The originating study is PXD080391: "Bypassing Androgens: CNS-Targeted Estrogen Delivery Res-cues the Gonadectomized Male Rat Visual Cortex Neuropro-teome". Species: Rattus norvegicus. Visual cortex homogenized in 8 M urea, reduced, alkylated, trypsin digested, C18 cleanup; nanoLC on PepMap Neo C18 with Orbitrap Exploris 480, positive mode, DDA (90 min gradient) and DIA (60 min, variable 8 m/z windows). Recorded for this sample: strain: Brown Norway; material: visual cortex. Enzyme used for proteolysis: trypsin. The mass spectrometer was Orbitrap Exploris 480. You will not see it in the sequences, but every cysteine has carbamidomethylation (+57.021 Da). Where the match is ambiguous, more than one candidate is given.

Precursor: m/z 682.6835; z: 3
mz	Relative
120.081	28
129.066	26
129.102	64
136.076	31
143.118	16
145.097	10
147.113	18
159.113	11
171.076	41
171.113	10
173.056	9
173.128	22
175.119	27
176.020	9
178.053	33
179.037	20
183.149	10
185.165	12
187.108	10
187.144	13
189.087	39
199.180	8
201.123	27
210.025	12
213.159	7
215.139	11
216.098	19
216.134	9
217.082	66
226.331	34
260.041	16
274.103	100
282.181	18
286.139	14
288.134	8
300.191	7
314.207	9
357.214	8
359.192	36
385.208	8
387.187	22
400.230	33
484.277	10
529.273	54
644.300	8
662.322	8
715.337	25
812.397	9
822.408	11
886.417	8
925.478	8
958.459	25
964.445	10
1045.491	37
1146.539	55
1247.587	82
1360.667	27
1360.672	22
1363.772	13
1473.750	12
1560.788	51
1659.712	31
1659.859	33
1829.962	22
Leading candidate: TDGLVSLLTTSKDADEPQR
Match probability: 99%
Formula: C85H144N24O34
Theoretical neutral mass: 2045.0277 Da
Matched intensity: 65%
Bond coverage: 15 of 18
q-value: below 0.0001
Protein: Galactokinase (Galk1, A0A8I6ARU6)
Measured neutral mass: 2045.029 Da
Stretches of unproven order: T1-D2, K12-D13, P17-Q18
Labelled peaks:
| m/z | ion |
|---|---|
| 143.118 | int GL-CO |
| 159.113 | int VS-CO |
| 171.113 | int GL |
| 173.056 | int DG |
| 173.128 | int SL-CO |
| 175.119 | y1+ |
| 185.165 | int LV-CO |
| 187.108 | int VS |
| 187.144 | int LT-CO |
| 189.087 | a2+ |
| 201.123 | int SL |
| 213.159 | int LV |
| 215.139 | int LT |
| 216.134 | int SK |
| 217.082 | b2+ |
| 274.103 | b3+ |
| 282.181 | int LVS-H2O |
| 286.139 | int DGL |
| 300.191 | int LVS |
| 314.207 | int SLL |
| 357.214 | int GLVS |
| 359.192 | a4+ |
| 385.208 | int DGLV |
| 387.187 | b4+ |
| 400.230 | y3+ |
| 529.273 | y4+ |
| 644.300 | y5+ |
| 715.337 | y6+ |
| 958.459 | y8+ |
| 1045.491 | y9+ |
| 1146.539 | y10+ |
| 1247.587 | y11+ |
| 1360.672 | y12+ |
| 1473.750 | y13+ |
| 1560.788 | y14+ |
| 1659.859 | y15+ |
| 1829.962 | y17+ |